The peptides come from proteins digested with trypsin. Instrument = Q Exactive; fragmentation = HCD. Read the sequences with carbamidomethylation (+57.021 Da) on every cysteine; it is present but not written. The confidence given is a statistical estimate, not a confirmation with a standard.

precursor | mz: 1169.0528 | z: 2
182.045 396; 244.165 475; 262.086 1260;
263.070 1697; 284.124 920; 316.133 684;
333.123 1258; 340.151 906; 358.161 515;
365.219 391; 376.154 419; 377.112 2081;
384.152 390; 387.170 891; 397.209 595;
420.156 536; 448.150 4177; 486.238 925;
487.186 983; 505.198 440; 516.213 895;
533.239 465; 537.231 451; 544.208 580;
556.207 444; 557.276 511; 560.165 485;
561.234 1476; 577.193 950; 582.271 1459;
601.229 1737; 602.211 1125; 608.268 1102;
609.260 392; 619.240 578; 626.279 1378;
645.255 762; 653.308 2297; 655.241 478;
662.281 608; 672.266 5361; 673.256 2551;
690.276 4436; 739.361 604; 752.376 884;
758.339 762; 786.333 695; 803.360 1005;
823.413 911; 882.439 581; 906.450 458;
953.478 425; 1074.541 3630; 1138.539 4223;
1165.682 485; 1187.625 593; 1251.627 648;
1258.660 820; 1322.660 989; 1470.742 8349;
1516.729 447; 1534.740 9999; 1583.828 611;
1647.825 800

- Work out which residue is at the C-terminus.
  Lysine (K)

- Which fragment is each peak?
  {"y3 +FAK": 365.219, "y5 +GC": 582.271, "y6 +A": 653.308, "y7 +V": 752.376, "y8 +A": 823.413, "y11 +PAM(+15.99)": 1138.539, "y12 +L": 1251.627, "y13 +A": 1322.660, "y15 +PD": 1534.740, "y16 +I": 1647.825, "b3 +EID": 358.161, "b4 +M(+15.99)": 505.198, "b5 +N": 619.240, "b6 +A": 690.276, "b7 +I": 803.360, "y9-CH4SO": 906.450, "y11-CH4SO": 1074.541, "y12-CH4SO": 1187.625, "y13-CH4SO": 1258.660, "y15-CH4SO": 1470.742, "y15-H2O": 1516.729, "y16-CH4SO": 1583.828, "b3-H2O": 340.151, "b4-H2O": 487.186, "b5-H2O": 601.229, "b5-NH3": 602.211, "b6-CH4SO": 626.279, "b6-H2O": 672.266, "b6-NH3": 673.256, "b7-CH4SO": 739.361, "b7-NH3": 786.333, "a6": 662.281, "int. M(+15.99)N": 262.086, "int. DM(+15.99)": 263.070, "int. PDA": 284.124, "int. PAM(+15.99)": 316.133, "int. M(+15.99)NA": 333.123, "int. IDM(+15.99)": 376.154, "int. DM(+15.99)N": 377.112, "int. PAM(+15.99)A": 387.170, "int. AIPD": 397.209, "int. DM(+15.99)NA": 448.150, "int. PAM(+15.99)AV": 486.238, "int. PAM(+15.99)AVA": 557.276}

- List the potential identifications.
  EIDM(+15.99)NAIPDALPAM(+15.99)AVAGCFAK
P(correct): 99%
Alternative assignments: none in contention

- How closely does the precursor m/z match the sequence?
  We calculate m/z 1169.0498, so the error is +2.6 ppm.

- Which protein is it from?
  3-phosphoshikimate 1-carboxyvinyltransferase (aroA, A3DK03, Acetivibrio thermocellus), residues 297 to 318.

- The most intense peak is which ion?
  The ion observed at m/z 1534.740 is y15. It represents the last 15 residues (PDALPAMAVAGCFAK), charge 1+.

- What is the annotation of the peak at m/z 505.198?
  m/z: 505.198 | Ion: b4 | Description: the first 4 residues (EIDM), charge 1+